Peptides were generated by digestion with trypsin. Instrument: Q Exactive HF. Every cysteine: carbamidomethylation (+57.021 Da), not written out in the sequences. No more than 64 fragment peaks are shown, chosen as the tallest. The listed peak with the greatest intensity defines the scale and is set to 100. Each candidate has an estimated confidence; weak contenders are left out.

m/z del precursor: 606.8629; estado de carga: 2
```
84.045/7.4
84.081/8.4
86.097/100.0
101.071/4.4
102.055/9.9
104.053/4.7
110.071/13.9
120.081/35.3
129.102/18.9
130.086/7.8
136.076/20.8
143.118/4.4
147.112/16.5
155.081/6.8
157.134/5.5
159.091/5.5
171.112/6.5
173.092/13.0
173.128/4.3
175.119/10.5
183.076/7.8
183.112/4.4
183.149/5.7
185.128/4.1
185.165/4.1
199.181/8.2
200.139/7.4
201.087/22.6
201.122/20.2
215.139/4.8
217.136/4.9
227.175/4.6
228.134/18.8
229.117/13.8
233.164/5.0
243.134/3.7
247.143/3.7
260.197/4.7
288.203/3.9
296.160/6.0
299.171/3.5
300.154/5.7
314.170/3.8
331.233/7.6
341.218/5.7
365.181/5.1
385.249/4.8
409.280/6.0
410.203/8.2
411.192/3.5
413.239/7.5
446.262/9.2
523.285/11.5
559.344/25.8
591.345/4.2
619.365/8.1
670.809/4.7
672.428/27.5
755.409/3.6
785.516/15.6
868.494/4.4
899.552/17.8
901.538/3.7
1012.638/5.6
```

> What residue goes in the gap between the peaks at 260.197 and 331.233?
Measured gap 71.036 versus residue mass 71.037: a match to alanine (A).

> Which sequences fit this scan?
  EALNLILDAIK (99%)

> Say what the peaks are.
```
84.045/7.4 immonium E-H2O
84.081/8.4 immonium K-NH3
86.097/100.0 immonium L/I
101.071/4.4 none
102.055/9.9 a1
104.053/4.7 none
110.071/13.9 none
120.081/35.3 none
129.102/18.9 y1-H2O
130.086/7.8 y1-NH3
136.076/20.8 none
143.118/4.4 none
147.112/16.5 y1
155.081/6.8 none
157.134/5.5 int AL-CO
159.091/5.5 none
171.112/6.5 none
173.092/13.0 a2
173.128/4.3 none
175.119/10.5 none
183.076/7.8 b2-H2O
183.112/4.4 none
183.149/5.7 none
185.128/4.1 int AL
185.165/4.1 none
199.181/8.2 int LI-CO
200.139/7.4 int LN-CO
201.087/22.6 b2
201.122/20.2 int LD-CO
215.139/4.8 none
217.136/4.9 none
227.175/4.6 int LI
228.134/18.8 int LN
229.117/13.8 int LD
233.164/5.0 none
243.134/3.7 none
247.143/3.7 none
260.197/4.7 y2
288.203/3.9 none
296.160/6.0 b3-H2O
299.171/3.5 int ALN
300.154/5.7 int LDA
314.170/3.8 b3
331.233/7.6 y3
341.218/5.7 int LNL
365.181/5.1 none
385.249/4.8 none
409.280/6.0 none
410.203/8.2 b4-H2O
411.192/3.5 none
413.239/7.5 int ILDA
446.262/9.2 y4
523.285/11.5 b5-H2O
559.344/25.8 y5
591.345/4.2 none
619.365/8.1 none
670.809/4.7 none
672.428/27.5 y6
755.409/3.6 none
785.516/15.6 y7
868.494/4.4 none
899.552/17.8 y8
901.538/3.7 none
1012.638/5.6 y9
```

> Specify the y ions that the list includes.
y1, y2, y3, y4, y5, y6, y7, y8 and y9.

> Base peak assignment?
Identity of m/z 86.097: immonium L/I - the immonium ion of leucine or isoleucine.

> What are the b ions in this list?
b2 and b3.

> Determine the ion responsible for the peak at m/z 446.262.
Peak m/z 446.262 -> y4: the last 4 residues (DAIK), charge 1+.